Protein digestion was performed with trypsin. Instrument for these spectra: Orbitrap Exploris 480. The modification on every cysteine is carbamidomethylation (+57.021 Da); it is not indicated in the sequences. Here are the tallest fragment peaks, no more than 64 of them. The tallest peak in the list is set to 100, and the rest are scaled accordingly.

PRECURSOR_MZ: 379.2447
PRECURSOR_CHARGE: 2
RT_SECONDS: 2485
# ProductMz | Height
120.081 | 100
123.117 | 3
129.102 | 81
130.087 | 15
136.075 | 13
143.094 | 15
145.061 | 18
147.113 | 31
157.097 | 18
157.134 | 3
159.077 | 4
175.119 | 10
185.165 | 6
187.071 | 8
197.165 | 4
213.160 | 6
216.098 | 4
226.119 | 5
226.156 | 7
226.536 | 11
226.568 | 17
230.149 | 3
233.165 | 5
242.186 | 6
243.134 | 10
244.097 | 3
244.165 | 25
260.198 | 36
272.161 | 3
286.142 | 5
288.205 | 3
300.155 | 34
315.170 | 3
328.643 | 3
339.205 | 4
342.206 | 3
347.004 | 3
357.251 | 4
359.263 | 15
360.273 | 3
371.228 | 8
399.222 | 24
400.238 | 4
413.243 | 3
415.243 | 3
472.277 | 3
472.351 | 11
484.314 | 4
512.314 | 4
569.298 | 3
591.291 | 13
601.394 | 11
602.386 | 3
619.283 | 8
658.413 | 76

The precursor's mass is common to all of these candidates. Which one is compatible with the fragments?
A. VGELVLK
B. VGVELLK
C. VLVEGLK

Answer: A
b and y ions that find a matching peak: 9 for A, 5 for B and 4 for C.

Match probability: 99%
Fragment assignments: y1 at 147.113, y2 at 260.198, y3 at 359.263, y4 at 472.351, y5 at 601.394, y6 at 658.413, b2 at 157.097, b3 at 286.142, b4 at 399.222, y1-NH3 at 130.087, y2-H2O at 242.186, a2 at 129.102, a4 at 371.228, int(GE-CO) at 159.077, int(LV-CO) at 185.165, int(GE) at 187.071, int(LV) at 213.160, int(EL) at 243.134, int(GEL) at 300.155